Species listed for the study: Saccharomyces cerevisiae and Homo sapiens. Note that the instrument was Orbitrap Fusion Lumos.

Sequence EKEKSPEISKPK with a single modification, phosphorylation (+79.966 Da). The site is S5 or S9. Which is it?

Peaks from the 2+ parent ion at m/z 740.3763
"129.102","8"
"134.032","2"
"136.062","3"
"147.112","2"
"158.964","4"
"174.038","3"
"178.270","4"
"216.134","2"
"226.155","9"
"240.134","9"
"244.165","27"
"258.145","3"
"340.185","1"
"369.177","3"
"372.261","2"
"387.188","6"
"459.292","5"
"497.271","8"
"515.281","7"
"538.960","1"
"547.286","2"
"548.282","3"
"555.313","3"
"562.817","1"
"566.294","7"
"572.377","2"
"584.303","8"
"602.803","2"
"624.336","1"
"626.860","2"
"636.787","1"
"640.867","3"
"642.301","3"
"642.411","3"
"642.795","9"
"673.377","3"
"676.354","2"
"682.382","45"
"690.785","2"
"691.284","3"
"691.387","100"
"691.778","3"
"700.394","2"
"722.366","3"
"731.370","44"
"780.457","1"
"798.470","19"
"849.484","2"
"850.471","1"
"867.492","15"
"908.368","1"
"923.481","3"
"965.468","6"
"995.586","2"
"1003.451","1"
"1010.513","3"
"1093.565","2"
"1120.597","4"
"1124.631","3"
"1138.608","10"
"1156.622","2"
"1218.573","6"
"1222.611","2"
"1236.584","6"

The modification is located at S5, i.e. EKEKS(+79.97)PEISKPK. The modification must be on S5, not on S9, to fit y4+ at 459.292, y5+ at 572.377 and y7+ at 798.470.

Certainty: near certain
Peak annotations: 129.10: y1-H2O+, 147.11: y1+, 216.13: internal SK, 226.16: y2-H2O+, 240.13: b2-H2O+, 244.17: y2+, 258.15: b2+, 340.19: internal PEI, 369.18: b3-H2O+, 372.26: y3+, 387.19: b3+, 459.29: y4+, 497.27: b4-H2O+, 515.28: b4+, 547.29: y9++, 555.31: internal PEISK, 562.82: y10-H3PO4++, 572.38: y5+, 584.30: b5-H3PO4+, 602.80: y10-H2O++, 626.86: y11-H3PO4++, 691.39: prec-H3PO4++, 731.37: prec-H2O++, 780.46: y7-H2O+, 798.47: y7+, 867.49: y8-H3PO4+, 908.37: b7+, 923.48: b8-H3PO4+, 965.47: y8+, 995.59: y9-H3PO4+, 1003.45: b8-H2O+, 1010.51: b9-H3PO4+, 1093.57: y9+, 1124.63: y10-H3PO4+, 1138.61: b10-H3PO4+, 1218.57: b10-H2O+, 1222.61: y10+, 1236.58: b10+